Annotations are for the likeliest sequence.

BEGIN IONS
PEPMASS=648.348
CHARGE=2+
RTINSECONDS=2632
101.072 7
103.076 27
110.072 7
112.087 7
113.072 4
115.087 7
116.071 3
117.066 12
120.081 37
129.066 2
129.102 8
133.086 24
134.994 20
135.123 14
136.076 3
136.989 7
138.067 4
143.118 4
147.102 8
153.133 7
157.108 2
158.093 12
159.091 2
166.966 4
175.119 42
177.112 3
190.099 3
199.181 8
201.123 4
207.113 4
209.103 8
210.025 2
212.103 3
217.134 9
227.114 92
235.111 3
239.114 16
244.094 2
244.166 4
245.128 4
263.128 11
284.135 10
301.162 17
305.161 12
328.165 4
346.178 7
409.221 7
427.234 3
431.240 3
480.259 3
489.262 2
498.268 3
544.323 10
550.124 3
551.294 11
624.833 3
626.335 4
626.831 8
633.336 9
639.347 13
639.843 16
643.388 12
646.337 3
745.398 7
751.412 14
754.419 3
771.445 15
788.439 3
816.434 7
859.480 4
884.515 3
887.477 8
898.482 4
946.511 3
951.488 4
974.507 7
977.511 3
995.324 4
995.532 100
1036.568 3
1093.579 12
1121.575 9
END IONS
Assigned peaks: 175.119 y1 +R, 409.221 y3 +SF, 480.259 y4 +A, 551.294 y5 +A, 751.412 y7 +TV, 898.482 y8 +F, 995.532 y9 +P, 498.268 y9²⁺, 301.162 b2 +(+57.02)-SR, 646.337 b5 +PFT, 745.398 b6 +V, 816.434 b7 +A, 887.477 b8 +A, 974.507 b9 +S, 1121.575 b10 +F, 157.108 y1-H2O, 158.093 y1-NH3, 305.161 y2-NH3, 633.336 y6-NH3, 489.262 y9-H2O²⁺, 284.135 b2-NH3, 117.066 a1, 788.439 a7, 859.480 a8, 946.511 a9, 1093.579 a10, 639.347 prec-H2O²⁺, 201.123 int(TV), 217.134 int(PF-CO), 245.128 int(PF), 328.165 int(PFT-H2O), 346.178 int(PFT), 112.087 immonium R-NH3, 120.081 immonium F, 639.843 prec-H2O²⁺ isotope
Suggested sequence: (+57.02)-SRPFTVAASFR
Assignment confidence: 0.50
Neutral mass: 1294.681 Da

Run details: The biological material was derived from Mus musculus. FLAG immunoprecipitation, SDS elution, SDS-PAGE with 5-7 gel slices per lane, trypsin digestion; nano reverse-phase C18 LC, LTQ-Orbitrap Velos with CID; SILAC light versus heavy (Lys6 or Lys8/Arg10) label swap. The sample: material: embryonic stem cells; silac mix: Tet1 FLAG IP (light) vs empty vector IP (heavy). The proteins had been digested by trypsin. Instrument: LTQ Orbitrap Velos, HCD.